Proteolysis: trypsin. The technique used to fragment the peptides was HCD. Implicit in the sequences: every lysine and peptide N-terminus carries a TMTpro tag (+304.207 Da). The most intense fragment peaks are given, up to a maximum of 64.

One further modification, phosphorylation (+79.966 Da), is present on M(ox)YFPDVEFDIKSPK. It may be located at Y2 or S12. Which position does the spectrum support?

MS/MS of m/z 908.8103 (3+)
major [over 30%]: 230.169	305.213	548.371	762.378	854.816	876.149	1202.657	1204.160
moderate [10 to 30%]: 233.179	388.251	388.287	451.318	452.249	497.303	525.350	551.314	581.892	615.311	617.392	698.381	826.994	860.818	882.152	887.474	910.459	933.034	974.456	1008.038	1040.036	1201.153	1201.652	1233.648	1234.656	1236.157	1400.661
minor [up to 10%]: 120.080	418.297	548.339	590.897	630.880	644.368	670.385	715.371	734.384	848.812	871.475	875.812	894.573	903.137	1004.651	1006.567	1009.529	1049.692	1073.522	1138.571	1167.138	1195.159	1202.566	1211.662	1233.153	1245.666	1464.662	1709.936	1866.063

Localized to S12: M(ox)YFPDVEFDIKS(ph)PK. Supporting ion data: b2 at 615.311, b3 at 762.378 and b5 at 974.456. Fit: S12, not Y2.

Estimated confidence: confident
Ion assignments:
  120.08 imm F
  305.21 whole tag
  451.32 y1
  452.25 b1
  525.35 y4-H3PO4++
  548.37 y2
  551.31 b2-CH4SO
  581.89 y5-H3PO4++
  615.31 b2
  617.39 y3-H3PO4
  630.88 y5++
  698.38 b3-CH4SO
  715.37 y3
  734.38 a3
  762.38 b3
  826.99 y9-H3PO4++
  876.15 parent-H3PO4+++
  887.47 parent-CH4SO+++
  903.14 parent-NH3+++
  910.46 b5-CH4SO
  933.03 y11-H3PO4++
  974.46 b5
  1006.57 y12-H3PO4++
  1009.53 b6-CH4SO
  1040.04 b12-H3PO4++
  1049.69 y4-H3PO4
  1073.52 b6
  1138.57 b7-CH4SO
  1202.57 b7
  1400.66 b9-CH4SO
  1464.66 b9